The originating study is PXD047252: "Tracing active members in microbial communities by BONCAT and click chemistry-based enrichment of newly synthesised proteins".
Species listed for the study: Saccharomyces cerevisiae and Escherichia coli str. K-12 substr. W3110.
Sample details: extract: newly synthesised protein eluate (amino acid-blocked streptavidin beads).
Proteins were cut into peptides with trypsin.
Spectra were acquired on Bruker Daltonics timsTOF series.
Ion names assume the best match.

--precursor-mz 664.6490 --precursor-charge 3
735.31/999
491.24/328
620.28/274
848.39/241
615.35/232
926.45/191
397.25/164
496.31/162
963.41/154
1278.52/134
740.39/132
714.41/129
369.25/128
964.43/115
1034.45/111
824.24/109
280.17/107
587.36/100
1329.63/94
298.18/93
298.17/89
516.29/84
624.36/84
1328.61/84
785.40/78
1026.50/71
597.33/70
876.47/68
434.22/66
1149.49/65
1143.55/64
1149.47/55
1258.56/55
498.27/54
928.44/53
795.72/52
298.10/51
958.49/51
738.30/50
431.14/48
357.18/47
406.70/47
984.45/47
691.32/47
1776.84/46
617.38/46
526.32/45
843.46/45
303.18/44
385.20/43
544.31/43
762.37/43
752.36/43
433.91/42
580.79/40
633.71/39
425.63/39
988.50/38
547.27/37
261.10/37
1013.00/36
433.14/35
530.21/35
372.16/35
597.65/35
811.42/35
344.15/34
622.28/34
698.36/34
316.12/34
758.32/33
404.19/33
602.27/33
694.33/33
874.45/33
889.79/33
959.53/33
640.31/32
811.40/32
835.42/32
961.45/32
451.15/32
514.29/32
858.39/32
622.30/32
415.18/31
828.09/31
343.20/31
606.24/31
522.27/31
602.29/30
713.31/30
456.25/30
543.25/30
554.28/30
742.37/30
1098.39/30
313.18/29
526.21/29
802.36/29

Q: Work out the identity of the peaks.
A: 298.17 -> int. PSL, 303.18 -> y2, 397.25 -> int. PSLV, 415.18 -> int. VEDA, 431.14 -> int. EDAD, 433.14 -> int. DEGM, 434.22 -> y3, 491.24 -> y4, 496.31 -> int. PSLVV, 498.27 -> b5-H2O, 516.29 -> b5, 587.36 -> a6, 597.33 -> b6-H2O, 602.27 -> y5-H2O, 615.35 -> b6, 620.28 -> y5, 714.41 -> b7, 735.31 -> y6, 843.46 -> b8, 848.39 -> y7, 958.49 -> b9, 963.41 -> y8, 1034.45 -> y9, 1149.49 -> y10, 1278.52 -> y11

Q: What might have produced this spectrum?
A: FAPSLVVEDADIDEGMQR, probability 0.99

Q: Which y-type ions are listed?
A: y2, y3, y4, y5, y6, y7, y8, y9, y10 and y11.

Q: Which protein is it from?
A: Acetylornithine/succinyldiaminopimelate aminotransferase (argD, Q8X4S6, Escherichia coli), residues 378 to 395.

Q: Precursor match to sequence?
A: The error is -2.7 ppm relative to the theoretical m/z of 664.6508.